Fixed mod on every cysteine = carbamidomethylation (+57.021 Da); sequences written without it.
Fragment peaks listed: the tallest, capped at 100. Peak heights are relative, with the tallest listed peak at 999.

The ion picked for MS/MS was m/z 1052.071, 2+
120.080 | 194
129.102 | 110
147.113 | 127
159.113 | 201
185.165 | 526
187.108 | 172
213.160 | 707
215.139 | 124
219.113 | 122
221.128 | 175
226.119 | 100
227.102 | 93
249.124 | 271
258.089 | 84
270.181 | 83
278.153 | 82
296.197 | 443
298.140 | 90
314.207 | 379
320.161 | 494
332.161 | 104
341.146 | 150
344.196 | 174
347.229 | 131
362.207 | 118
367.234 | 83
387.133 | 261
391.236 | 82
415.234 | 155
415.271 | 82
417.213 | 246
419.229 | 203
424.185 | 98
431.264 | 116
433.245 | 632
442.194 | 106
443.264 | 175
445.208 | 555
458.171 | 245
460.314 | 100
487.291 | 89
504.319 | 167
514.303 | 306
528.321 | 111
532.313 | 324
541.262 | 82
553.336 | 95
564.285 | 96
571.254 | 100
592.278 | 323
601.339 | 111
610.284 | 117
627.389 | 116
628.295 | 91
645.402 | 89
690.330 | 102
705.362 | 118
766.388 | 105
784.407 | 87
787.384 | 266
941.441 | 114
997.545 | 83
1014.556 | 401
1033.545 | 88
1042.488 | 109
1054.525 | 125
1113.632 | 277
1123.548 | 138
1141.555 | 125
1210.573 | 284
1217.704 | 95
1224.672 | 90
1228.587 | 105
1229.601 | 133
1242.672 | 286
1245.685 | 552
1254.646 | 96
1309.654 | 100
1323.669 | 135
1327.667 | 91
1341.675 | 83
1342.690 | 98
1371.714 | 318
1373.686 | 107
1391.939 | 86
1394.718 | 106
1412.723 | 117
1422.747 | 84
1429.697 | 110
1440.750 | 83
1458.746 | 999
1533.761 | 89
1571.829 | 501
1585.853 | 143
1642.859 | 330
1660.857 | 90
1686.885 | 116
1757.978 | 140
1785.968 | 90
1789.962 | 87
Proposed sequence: VLTFALSEEVRPQDTVSVI (prob. 99%)
Backbone bonds with an ion: 13 of 18 | Taxon: Homo sapiens | Measured neutral mass: 2102.127 Da
Annotation:
ion	m/z
immonium F	120.080
internal-VS-CO	159.113
a2	185.165
internal-VS	187.108
b2	213.160
internal-LT	215.139
internal-FA	219.113
internal-TF-CO	221.128
internal-PQ	226.119
internal-TF	249.124
b3-H2O	296.197
b3	314.207
internal-TFA	320.161
internal-PQD	341.146
internal-LTF-H2O	344.196
internal-LTF	362.207
internal-FALS	419.229
internal-LTFA	433.245
internal-PQDT	442.194
b4-H2O	443.264
a5	504.319
b5-H2O	514.303
b5	532.313
internal-PQDTV	541.262
b6-H2O	627.389
internal-PQDTVS	628.295
b6	645.402
b14-H2O++	784.407
y9-NH3	997.545
y9	1014.556
y10	1113.632
y11-H2O	1224.672
y11	1242.672
b11	1245.685
y12	1371.714
y13-H2O	1440.750
y13	1458.746
y14	1571.829
b14	1585.853
y15	1642.859
b15	1686.885
b16	1785.968
y16	1789.962

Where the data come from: The sample material stems from Homo sapiens. Sample conditions: clinical group: histologically normal; time: adult; material: monocytes; extract: basic reversed-phase peptide fractionation; method: basic reversed-phase fractionation, LTQ Orbitrap Elite; fraction: 02. Frag. method: HCD.